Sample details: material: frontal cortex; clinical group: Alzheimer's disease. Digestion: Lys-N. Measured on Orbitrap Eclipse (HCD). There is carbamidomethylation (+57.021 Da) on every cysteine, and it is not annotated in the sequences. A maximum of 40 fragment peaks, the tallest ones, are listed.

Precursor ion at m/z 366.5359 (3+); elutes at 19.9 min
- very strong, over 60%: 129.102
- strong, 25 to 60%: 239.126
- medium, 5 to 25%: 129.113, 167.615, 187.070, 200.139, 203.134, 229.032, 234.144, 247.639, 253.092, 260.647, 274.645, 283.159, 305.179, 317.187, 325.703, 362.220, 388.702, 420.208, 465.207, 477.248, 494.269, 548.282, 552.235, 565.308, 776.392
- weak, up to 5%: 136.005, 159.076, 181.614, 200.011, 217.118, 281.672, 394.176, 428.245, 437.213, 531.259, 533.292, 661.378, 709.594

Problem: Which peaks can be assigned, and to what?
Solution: 234.144 is y2 +KS; 305.179 is y3 +A; 420.208 is y4 +D; 533.292 is y5 +L; 494.269 is b4; 247.639 is b4^2+; 565.308 is b5 +A; 283.159 is b5^2+; 217.118 is y2-17; 362.220 is b3-17; 181.614 is b3-17^2+; 477.248 is b4-17; 239.126 is b4-17^2+; 548.282 is b5-17; 274.645 is b5-17^2+; 776.392 is b7-17; 388.702 is b7-17^2+; 159.076 is internal-DA-28; 187.070 is internal-DA; 200.139 is internal-AK; 253.092 is internal-HD; 437.213 is internal-LHDA

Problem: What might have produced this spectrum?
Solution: KLHDALDAKS
Est. probability: 0.99

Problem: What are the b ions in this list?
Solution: b4 and b5.

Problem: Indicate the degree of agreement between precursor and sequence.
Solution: The theoretical m/z is 366.5365, which gives an error of -1.6 ppm.

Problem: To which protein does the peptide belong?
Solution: Fumarate hydratase, mitochondrial (FH, P07954), residues 213 to 222.

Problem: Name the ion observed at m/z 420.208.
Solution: m/z 420.208: y4, the last 4 residues (DAKS), charge 1+.